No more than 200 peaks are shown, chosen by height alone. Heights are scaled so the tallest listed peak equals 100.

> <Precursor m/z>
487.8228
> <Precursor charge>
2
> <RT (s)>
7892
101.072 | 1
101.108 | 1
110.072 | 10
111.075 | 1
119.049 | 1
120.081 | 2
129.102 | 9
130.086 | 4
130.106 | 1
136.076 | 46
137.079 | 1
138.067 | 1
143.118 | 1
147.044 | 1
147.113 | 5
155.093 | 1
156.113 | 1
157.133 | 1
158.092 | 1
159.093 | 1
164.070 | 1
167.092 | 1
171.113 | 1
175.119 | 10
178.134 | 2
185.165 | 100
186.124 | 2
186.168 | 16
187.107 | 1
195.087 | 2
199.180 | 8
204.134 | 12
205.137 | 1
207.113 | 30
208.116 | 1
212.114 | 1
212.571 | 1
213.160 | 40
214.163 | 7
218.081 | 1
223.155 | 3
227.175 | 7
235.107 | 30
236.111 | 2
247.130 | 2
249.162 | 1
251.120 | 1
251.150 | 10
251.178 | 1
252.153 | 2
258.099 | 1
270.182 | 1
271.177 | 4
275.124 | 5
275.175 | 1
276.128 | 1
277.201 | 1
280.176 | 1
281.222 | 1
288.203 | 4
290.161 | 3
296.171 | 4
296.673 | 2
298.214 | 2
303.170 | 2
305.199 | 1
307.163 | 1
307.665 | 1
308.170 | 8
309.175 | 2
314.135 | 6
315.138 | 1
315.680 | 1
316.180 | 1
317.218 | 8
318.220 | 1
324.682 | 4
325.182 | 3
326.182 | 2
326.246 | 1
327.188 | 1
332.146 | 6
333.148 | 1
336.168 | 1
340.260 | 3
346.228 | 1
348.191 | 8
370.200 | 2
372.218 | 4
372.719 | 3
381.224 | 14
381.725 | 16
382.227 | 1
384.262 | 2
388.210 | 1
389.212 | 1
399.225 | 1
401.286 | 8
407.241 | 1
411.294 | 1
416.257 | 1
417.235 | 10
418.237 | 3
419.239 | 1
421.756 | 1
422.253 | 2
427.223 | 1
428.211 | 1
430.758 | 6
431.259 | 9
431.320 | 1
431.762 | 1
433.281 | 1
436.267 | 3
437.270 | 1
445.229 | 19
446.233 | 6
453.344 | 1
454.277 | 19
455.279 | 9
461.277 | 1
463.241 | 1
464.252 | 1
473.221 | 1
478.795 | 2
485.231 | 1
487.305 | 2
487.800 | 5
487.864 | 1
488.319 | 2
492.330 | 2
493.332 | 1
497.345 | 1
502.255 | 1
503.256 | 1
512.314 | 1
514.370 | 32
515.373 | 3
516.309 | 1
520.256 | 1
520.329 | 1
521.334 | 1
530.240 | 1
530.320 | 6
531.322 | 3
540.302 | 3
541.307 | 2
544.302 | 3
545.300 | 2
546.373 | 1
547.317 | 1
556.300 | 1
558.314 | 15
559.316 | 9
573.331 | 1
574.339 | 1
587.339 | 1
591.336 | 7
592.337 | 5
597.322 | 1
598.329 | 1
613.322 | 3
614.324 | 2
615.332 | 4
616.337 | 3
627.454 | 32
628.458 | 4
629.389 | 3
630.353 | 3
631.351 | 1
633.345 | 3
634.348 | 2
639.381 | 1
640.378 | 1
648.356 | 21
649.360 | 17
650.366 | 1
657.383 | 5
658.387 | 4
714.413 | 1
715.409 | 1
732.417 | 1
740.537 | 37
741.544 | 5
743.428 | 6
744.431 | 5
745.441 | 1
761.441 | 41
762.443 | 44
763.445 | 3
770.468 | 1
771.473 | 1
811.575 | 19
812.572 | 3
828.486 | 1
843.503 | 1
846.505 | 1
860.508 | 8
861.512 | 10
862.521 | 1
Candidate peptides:
1. YALLLLLR [0.99]
Elemental formula: C48H83N11O10
Calculated monoisotopic mass: 973.6324 Da
Precursor mass error: -1.4 ppm
Protein match: Cytochrome P450 2S1 (Cyp2s1, Q9DBX6)
Position in protein: 314-321
Neutral mass: 973.631 Da
Stretches of unproven order: none
Peak annotations: 136.076 Imm-Y | 137.079 Imm-Y isotope | 158.092 y1-NH3 | 175.119 y1 | 207.113 a2 | 208.116 a2 isotope | 235.107 b2 | 236.111 b2 isotope | 271.177 y2-NH3 | 288.203 y2 | 298.214 int ALL | 340.260 int LLL | 348.191 b3 | 384.262 y3-NH3 | 401.286 y3 | 411.294 int ALLL | 433.281 a4 | 453.344 int LLLL | 461.277 b4 | 497.345 y4-NH3 | 514.370 y4 | 515.373 y4 isotope | 627.454 y5 | 628.458 y5 isotope | 740.537 y6 | 741.544 y6 isotope | 811.575 y7 | 812.572 y7 isotope

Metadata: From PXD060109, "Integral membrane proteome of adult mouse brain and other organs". Sample: Mus musculus. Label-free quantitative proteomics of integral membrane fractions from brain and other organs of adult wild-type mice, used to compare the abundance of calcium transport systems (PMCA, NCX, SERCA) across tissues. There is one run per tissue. The sample: genotype: wild type; material: lung; extract: integral membrane fraction (carbonate-extracted); time: adult. The enzyme used for digestion was trypsin.